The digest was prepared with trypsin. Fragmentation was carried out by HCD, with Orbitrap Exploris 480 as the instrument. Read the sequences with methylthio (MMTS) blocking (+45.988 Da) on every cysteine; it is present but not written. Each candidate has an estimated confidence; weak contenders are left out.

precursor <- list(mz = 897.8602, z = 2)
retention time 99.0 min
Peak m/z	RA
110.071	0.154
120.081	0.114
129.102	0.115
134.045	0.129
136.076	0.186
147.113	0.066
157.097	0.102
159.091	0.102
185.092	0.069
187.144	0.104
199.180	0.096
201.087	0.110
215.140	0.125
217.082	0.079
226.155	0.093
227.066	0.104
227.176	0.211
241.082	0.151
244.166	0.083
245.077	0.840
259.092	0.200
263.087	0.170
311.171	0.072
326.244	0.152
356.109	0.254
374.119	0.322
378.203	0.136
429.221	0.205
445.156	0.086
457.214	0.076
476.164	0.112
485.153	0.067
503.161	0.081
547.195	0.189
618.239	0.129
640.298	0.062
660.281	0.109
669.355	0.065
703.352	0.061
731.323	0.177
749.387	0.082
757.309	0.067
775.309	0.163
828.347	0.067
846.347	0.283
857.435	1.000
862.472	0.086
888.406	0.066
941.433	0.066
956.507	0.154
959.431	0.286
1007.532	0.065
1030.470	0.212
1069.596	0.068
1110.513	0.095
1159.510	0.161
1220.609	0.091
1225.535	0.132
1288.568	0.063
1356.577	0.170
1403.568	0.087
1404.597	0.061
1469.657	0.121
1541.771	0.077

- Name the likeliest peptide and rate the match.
  APCTQALDLAEEDEED
Match confidence: secure, 99%

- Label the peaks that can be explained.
  y2-H2O 245.077
y3-H2O 374.119
b9 959.431
b8 846.347
b10 1030.470
b5 547.195
b7 731.323
y2 263.087
b11 1159.510
y1 134.045
b6 618.239
internal PCTQ 476.164
internal PCTQAL 660.281
b13 1403.568
internal AEED 445.156
internal EEDE 503.161
b8-H2O 828.347
b9-H2O 941.433
b12 1288.568